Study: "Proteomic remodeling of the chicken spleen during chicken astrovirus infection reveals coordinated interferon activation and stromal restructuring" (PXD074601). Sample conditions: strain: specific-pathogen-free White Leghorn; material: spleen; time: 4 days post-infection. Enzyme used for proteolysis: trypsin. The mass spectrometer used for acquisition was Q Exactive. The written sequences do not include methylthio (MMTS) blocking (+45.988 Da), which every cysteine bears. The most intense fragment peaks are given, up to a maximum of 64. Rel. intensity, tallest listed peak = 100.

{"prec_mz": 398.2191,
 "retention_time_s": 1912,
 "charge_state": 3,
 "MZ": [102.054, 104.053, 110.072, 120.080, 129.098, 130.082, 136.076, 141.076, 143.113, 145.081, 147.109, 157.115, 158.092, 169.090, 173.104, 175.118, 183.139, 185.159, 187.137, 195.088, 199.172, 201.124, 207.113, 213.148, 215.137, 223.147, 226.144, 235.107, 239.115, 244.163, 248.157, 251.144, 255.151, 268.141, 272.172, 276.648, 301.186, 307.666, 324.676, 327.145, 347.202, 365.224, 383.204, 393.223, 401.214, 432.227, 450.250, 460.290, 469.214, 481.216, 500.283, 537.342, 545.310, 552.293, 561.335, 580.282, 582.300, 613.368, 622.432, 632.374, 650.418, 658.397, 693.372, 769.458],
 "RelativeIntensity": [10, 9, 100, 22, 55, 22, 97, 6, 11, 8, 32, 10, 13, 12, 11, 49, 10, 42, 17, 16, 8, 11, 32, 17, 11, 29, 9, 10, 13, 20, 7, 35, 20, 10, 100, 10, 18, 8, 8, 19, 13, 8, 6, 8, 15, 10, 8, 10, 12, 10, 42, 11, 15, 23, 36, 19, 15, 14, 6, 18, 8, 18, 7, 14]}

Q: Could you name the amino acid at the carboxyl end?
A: Residue: arginine (R).

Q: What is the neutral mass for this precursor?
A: 1191.635 Da, which is the difference m/z − 1.00728 multiplied by 3.

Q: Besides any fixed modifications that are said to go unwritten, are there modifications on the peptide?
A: No.

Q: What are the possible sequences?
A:
  GQTHGVIVEPR (0.99)

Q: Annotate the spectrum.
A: y_1 +R (175.118) | y_2 +P (272.172) | y_3 +E (401.214) | y_4 +V (500.283) | y_5 +I (613.368) | y_7 +GV (769.458) | b_5 (481.216) | b_6 +V (580.282) | b_7 +I (693.372) | y_3-H2O (383.204) | a_2 (158.092) | a_6 (552.293) | imm. E (102.054) | imm. H (110.072)

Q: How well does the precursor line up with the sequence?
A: Calculated m/z 398.2193 implies an error of -0.5 ppm.

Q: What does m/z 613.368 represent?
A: The peak at m/z 613.368 is y_5: the last 5 residues (IVEPR), charge 1+.

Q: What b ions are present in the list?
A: b5, b6 and b7.

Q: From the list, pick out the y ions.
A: y1, y2, y3, y4, y5 and y7.